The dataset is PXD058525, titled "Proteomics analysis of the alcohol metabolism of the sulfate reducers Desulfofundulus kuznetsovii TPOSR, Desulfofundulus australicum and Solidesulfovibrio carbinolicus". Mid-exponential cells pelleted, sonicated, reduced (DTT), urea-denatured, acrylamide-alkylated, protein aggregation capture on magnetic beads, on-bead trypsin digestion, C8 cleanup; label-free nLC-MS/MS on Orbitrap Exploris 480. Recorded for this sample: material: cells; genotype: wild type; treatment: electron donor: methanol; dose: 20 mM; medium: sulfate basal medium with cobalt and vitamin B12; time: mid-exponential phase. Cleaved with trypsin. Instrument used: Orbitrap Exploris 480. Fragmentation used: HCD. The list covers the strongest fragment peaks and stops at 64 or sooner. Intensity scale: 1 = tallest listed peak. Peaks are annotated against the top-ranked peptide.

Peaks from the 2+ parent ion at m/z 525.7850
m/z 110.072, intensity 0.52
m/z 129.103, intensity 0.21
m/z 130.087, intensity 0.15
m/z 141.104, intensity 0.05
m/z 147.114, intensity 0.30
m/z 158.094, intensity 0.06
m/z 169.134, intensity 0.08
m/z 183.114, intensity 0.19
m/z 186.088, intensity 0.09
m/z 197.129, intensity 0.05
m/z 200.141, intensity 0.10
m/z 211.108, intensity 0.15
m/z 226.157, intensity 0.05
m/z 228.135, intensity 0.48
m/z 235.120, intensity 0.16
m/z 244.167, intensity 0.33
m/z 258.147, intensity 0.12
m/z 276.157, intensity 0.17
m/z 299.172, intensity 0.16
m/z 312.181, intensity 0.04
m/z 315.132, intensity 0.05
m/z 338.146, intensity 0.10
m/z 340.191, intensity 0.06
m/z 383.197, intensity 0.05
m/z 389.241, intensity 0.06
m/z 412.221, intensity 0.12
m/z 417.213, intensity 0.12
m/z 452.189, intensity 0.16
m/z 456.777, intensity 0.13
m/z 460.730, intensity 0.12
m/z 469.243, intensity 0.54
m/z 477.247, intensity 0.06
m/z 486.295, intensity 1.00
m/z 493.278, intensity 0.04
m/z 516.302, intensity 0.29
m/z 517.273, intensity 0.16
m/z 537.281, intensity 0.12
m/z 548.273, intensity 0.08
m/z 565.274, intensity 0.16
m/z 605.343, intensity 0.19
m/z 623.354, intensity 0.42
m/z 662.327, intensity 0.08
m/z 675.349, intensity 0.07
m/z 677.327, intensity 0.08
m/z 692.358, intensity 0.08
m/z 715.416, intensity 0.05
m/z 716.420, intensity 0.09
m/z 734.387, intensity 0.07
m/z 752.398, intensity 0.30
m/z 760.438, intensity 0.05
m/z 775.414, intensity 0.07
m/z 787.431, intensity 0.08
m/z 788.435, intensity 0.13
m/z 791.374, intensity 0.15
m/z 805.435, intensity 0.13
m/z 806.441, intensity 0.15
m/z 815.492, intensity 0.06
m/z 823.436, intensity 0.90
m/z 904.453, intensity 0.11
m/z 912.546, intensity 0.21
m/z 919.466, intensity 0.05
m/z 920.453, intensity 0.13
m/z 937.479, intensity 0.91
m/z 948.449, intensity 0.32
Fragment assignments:
  147.114 y_1
  276.157 y_2
  389.241 y_3
  486.295 y_4
  623.354 y_5
  312.181 y_5^2
  752.398 y_6
  823.436 y_7
  412.221 y_7^2
  937.479 y_8
  469.243 y_8^2
  228.135 b_2
  299.172 b_3
  565.274 b_5
  662.327 b_6
  775.414 b_7
  904.453 b_8
  129.103 y_1-18
  130.087 y_1-17
  258.147 y_2-18
  605.343 y_5-18
  734.387 y_6-18
  919.466 y_8-18
  920.453 y_8-17
  460.730 y_8-17^2
  211.108 b_2-17
  200.141 a_2
  537.281 a_5
  517.273 precursor-17^2
  158.094 int(NA-28)
  186.088 int(NA)
  235.120 int(HP)
  315.132 int(NAE)
  338.146 int(AEH)
  340.191 int(PIE)
  452.189 int(NAEH)
  477.247 int(EHPI)
  110.072 H immonium
Best hit: INAEHPIEK, 99%
PTMs: none
Measured neutral mass: 1049.555 Da
Order taken from the database: none